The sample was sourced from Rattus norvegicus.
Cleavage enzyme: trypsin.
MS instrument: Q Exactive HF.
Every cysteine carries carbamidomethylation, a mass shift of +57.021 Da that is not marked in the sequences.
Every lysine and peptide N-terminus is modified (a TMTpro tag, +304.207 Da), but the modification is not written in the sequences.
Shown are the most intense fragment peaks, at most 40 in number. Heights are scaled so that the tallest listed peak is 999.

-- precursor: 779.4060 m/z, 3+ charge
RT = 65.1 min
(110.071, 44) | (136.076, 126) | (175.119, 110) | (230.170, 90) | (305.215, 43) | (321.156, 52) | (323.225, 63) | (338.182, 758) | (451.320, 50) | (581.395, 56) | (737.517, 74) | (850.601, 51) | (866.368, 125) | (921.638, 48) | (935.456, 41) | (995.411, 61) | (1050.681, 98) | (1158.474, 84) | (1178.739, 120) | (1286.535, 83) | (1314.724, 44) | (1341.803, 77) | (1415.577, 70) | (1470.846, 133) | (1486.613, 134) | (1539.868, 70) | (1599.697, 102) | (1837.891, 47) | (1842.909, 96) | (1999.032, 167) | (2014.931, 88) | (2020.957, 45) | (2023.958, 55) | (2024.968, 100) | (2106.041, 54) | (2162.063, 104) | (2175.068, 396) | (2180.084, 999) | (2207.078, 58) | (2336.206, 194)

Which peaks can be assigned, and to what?
136.08 Imm-Y; 175.12 y1; 305.22 intact tag; 321.16 y2-17; 338.18 y2; 737.52 b1; 850.60 b2; 866.37 y6; 921.64 b3; 995.41 y7; 1050.68 b4; 1158.47 y8; 1178.74 b5; 1286.54 y9; 1341.80 b6; 1415.58 y10; 1470.85 b7; 1486.61 y11; 1539.87 b8-18; 1599.70 y12; 1999.03 b11; 2336.21 prec

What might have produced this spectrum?
KIAEQYESYYDYR
Assignment confidence: 99%
Could also be: none